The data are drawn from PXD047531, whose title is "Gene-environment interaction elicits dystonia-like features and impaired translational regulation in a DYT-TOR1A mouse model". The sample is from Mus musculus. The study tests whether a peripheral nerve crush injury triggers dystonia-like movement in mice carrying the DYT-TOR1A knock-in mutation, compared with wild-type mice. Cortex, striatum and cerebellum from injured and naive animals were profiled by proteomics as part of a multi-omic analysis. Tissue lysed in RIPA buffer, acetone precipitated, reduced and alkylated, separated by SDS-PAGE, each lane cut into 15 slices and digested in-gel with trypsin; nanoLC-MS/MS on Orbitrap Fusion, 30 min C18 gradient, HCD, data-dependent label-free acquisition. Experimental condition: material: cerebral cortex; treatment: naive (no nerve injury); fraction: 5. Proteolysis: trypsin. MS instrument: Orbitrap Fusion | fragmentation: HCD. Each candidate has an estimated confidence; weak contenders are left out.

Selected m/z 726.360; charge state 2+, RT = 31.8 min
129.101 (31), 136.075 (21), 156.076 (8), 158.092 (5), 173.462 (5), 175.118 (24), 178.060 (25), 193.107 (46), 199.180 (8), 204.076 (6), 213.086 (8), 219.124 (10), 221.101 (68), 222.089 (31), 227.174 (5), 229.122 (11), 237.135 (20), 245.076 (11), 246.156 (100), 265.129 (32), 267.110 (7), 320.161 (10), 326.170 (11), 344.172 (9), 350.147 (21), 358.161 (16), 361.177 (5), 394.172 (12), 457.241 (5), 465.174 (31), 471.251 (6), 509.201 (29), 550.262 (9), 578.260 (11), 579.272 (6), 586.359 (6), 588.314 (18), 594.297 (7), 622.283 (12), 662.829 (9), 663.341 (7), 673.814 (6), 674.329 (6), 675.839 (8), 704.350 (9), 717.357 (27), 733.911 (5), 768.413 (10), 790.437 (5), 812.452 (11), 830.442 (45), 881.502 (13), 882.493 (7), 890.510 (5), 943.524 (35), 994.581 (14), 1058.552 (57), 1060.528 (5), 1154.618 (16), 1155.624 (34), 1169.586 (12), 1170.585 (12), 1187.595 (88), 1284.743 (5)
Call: [Delta:H(2)C(2)]-THEDILENLDAR (prob. 0.85) / something unlisted (prob. 0.15)
PTMs: an acetaldehyde adduct on the N-terminus | Calculated monoisotopic mass: 1450.7052 Da | Backbone bonds with an ion: 10 of 11 | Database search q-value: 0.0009 | Organism: Mus musculus | Observed mass: 1450.705 Da | Stretches of unproven order: N8-L9
Peak identities:
* 158.092 = y1-NH3
* 175.118 = y1
* 199.180 = int IL-CO
* 227.174 = int IL
* 237.135 = a2
* 245.076 = int ED
* 246.156 = y2
* 265.129 = b2
* 267.110 = int HE
* 358.161 = int EDI
* 361.177 = y3
* 394.172 = b3
* 457.241 = y4-NH3
* 509.201 = b4
* 588.314 = y5
* 594.297 = y10 2+
* 622.283 = b5
* 662.829 = y11 2+
* 717.357 = y6
* 830.442 = y7
* 943.524 = y8
* 1058.552 = y9
* 1169.586 = y10-H2O
* 1170.585 = y10-NH3
* 1187.595 = y10